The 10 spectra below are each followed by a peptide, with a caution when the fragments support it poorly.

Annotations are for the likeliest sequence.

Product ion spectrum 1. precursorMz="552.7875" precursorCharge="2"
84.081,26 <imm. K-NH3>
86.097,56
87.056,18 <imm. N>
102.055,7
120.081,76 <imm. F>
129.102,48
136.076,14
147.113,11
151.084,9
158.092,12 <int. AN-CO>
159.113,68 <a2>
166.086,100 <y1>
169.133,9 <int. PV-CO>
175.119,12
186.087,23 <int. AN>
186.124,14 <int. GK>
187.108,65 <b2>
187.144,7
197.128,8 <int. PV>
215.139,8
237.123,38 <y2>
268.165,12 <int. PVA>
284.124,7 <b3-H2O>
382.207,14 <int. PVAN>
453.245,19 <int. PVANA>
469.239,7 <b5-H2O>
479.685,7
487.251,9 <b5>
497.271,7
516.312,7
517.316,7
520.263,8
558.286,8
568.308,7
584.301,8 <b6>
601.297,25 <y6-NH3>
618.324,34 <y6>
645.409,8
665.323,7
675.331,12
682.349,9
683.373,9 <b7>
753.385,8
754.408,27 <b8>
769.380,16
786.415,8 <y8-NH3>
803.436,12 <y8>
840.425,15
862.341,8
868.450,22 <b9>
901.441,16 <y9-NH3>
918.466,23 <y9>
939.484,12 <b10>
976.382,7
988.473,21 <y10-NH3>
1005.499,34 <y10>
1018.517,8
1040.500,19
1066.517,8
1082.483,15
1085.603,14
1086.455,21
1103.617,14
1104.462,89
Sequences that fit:
* VSDGKPVANAF (confidence 0.99)
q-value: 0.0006

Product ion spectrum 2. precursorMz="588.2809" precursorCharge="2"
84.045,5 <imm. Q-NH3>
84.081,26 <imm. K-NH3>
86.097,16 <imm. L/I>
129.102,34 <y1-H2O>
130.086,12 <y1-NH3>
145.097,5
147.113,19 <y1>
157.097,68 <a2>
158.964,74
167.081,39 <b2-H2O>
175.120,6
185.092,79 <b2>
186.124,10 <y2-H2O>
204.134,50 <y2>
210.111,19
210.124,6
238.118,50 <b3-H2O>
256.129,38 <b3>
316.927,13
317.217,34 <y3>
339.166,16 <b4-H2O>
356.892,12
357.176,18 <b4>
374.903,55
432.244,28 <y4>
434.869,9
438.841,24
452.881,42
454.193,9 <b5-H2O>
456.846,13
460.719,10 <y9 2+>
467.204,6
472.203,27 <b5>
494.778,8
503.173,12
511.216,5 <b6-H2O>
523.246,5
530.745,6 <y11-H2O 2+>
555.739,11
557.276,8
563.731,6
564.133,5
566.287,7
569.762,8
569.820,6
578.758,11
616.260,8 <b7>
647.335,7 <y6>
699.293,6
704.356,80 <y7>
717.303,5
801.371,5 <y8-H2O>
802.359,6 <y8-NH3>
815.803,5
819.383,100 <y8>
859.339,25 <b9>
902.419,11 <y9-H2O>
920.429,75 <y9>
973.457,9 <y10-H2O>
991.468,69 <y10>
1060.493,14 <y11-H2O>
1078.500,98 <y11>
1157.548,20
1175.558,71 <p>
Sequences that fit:
* PSATN[+0.9840]GSQDLGK (confidence 0.99)
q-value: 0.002

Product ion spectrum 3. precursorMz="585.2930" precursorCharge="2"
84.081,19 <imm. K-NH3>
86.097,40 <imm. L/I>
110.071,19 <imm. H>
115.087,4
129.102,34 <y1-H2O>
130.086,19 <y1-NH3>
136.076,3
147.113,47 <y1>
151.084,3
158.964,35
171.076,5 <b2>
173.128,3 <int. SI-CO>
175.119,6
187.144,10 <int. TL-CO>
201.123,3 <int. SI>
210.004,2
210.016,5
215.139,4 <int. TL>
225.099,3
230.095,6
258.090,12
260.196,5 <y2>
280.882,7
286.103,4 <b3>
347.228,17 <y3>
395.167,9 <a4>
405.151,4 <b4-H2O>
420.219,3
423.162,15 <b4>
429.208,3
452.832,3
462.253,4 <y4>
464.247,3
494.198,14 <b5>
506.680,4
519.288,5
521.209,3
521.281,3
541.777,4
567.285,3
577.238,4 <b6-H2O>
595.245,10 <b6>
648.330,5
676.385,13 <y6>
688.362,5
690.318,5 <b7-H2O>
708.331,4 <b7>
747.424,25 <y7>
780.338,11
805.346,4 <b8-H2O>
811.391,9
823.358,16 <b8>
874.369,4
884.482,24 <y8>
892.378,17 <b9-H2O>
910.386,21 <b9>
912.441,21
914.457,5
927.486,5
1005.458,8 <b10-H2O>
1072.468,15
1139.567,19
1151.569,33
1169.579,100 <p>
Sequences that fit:
* [+26.0157]-SGDHATLDSIK (confidence 0.60)

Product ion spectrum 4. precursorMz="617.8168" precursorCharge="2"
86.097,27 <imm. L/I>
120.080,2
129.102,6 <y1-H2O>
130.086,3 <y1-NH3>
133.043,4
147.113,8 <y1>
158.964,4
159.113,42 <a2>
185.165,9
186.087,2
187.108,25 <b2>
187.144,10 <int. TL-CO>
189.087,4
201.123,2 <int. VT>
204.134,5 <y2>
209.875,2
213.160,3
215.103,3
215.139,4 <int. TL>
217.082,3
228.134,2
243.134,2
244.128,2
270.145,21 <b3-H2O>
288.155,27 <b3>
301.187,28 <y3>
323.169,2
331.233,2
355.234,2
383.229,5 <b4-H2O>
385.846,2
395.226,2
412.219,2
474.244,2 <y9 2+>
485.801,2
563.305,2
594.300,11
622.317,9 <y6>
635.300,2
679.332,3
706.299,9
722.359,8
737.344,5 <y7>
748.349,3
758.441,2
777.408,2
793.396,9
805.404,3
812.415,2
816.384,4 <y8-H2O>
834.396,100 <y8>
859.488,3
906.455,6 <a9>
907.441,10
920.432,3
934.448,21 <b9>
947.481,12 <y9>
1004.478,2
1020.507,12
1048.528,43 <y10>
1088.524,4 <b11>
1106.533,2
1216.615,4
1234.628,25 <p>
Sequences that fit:
* SVTLPDAVEPGK with a sodium ion in place of a proton (+21.982 Da); the site is not settled (confidence 0.90)

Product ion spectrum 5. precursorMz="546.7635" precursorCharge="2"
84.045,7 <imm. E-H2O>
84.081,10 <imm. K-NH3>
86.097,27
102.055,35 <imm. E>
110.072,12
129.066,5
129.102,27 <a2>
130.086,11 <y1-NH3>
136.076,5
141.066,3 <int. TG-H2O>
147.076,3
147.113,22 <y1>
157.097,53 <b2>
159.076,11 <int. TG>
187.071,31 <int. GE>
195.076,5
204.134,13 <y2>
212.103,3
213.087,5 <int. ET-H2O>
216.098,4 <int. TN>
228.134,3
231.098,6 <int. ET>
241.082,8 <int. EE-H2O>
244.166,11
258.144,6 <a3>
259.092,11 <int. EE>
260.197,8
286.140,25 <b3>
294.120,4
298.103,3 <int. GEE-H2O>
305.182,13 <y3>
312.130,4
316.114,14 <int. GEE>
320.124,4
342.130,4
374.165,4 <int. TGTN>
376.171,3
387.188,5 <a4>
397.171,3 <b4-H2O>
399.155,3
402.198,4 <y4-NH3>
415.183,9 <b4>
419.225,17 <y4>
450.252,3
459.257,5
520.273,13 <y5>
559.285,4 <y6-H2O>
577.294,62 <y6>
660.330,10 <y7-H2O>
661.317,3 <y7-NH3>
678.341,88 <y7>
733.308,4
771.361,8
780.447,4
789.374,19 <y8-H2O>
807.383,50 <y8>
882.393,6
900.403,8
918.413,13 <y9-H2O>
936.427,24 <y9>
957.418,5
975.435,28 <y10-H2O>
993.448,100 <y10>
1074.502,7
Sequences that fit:
* VGEETGTNTGK (confidence 0.99)
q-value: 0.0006

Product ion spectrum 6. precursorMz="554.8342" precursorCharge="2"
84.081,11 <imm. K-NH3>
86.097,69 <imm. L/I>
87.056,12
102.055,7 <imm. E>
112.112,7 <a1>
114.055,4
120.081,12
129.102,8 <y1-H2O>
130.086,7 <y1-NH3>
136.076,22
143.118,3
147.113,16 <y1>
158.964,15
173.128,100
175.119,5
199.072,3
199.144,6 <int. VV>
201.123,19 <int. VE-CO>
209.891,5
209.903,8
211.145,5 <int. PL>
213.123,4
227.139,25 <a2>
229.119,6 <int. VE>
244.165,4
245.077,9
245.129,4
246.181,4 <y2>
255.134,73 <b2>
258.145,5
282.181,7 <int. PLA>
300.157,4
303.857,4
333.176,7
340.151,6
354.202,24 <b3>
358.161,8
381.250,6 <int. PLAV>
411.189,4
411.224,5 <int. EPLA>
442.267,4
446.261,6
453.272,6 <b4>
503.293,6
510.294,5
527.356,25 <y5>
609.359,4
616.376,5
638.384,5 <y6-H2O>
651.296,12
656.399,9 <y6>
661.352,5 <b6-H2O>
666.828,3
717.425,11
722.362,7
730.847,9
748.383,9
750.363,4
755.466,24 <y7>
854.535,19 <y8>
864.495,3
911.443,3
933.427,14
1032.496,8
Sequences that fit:
* [+26.0157]-LDVVEPLAVK (confidence 0.85)
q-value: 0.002

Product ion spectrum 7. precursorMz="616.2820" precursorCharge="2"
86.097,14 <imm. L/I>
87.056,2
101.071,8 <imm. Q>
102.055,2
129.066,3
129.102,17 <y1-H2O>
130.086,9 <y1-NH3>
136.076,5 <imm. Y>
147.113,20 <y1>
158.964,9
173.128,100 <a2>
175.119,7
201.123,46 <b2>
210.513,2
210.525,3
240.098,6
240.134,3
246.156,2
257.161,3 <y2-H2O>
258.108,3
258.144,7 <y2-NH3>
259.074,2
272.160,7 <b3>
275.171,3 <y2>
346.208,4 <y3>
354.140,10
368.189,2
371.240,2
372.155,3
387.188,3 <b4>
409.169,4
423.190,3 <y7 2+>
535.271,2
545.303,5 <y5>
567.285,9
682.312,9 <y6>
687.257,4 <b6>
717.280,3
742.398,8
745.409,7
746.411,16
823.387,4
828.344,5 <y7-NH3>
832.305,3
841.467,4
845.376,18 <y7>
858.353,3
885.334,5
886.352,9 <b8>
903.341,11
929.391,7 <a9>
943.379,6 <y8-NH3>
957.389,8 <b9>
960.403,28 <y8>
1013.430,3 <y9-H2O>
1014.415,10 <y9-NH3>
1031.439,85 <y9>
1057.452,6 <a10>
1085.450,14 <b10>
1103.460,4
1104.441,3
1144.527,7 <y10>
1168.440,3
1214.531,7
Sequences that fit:
* SLADYDAQAQK with a sodium ion in place of a proton (+21.982 Da); the site is not settled (confidence 0.90)

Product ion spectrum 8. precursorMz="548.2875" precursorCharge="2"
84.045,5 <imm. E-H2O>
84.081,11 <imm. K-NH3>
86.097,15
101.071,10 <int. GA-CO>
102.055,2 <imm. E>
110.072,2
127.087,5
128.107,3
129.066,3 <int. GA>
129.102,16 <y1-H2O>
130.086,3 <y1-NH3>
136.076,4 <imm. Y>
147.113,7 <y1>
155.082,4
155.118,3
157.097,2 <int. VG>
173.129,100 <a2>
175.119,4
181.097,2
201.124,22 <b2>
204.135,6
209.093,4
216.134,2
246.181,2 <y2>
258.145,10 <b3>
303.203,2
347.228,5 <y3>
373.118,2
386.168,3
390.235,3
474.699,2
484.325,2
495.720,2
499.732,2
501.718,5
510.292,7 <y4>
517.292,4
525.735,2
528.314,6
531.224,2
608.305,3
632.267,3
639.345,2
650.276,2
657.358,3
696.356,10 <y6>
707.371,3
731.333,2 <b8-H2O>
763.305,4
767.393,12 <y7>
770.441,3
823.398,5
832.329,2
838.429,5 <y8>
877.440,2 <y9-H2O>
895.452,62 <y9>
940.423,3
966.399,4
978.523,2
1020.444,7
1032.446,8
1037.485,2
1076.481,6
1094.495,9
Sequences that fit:
* TVGAAGEYTVK (confidence 0.99)
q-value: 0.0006

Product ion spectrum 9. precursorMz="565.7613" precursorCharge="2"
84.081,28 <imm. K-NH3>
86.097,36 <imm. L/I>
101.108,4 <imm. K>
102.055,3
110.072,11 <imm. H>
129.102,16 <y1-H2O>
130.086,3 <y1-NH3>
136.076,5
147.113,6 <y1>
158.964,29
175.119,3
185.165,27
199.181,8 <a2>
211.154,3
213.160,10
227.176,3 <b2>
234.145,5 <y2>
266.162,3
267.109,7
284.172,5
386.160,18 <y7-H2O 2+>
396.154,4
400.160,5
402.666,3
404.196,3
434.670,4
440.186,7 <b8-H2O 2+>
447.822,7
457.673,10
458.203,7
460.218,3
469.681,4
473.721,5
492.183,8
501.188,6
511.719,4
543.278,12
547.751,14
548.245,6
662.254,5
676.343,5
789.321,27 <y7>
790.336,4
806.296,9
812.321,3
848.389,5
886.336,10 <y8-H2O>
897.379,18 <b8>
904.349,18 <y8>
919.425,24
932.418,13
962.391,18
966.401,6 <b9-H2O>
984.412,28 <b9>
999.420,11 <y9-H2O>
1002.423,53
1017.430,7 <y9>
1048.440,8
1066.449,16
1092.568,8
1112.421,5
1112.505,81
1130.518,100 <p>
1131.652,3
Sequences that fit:
* ILDHAPPDSK plus a calcium ion in place of two protons (+37.947 Da), site not determined (confidence 0.90)

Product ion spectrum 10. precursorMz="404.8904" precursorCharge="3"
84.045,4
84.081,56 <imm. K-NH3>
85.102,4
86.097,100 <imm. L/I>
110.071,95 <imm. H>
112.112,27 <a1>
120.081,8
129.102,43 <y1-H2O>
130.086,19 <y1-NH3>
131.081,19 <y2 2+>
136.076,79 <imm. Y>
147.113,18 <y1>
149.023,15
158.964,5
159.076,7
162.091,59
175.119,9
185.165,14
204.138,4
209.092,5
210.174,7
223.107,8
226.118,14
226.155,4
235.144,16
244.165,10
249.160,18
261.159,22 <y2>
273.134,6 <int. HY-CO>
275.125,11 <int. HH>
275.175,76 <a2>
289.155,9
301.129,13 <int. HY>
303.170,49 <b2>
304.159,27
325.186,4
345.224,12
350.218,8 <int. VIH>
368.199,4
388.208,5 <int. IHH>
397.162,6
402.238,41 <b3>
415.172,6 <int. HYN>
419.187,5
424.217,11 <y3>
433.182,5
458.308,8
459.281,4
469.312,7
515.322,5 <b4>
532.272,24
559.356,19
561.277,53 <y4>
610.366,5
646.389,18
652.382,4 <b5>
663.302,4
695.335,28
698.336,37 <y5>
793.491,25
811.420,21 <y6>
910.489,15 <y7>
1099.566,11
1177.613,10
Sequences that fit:
* [+26.0157]-IYVIHHYNK (confidence 0.85)
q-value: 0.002

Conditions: The sample under study is from Nitrososphaera viennensis EN76. Digestion: trypsin. The instrument was Q Exactive HF. Fragment peaks have been charge-reduced to 1+ wherever their charge could be determined.